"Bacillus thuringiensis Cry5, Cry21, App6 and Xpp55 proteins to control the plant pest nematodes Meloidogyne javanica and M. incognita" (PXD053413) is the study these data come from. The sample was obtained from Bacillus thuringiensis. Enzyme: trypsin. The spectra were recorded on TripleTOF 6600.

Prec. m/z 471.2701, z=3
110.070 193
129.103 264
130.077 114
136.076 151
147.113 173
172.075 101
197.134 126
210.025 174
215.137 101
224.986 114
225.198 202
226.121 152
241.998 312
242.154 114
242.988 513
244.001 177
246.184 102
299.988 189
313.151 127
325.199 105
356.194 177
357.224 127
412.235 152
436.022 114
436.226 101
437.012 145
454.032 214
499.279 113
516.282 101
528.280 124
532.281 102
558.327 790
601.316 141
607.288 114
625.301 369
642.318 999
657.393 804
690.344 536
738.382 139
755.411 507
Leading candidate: KENVGNIVSPQVK
Posterior probability: 99%
Chemical formula: C61H106N18O20
Calculated mass: 1410.7831 Da
Precursor mass error: +3.8 ppm
Explained intensity: 49%
Backbone bonds with an ion: 6 of 12
Measured neutral mass: 1410.788 Da
Order not fixed by the main ion series: K1-G5, S9-Q11
Peaks accounted for: 642.318 = b6, 657.393 = y6, 558.327 = y5, 755.411 = b7, 625.301 = b6-NH3, 129.103 = y1-H2O, 147.113 = y1, 226.121 = internal-PQ, 738.382 = b7-NH3, 313.151 = b6-NH3++, 528.280 = b5, 246.184 = y2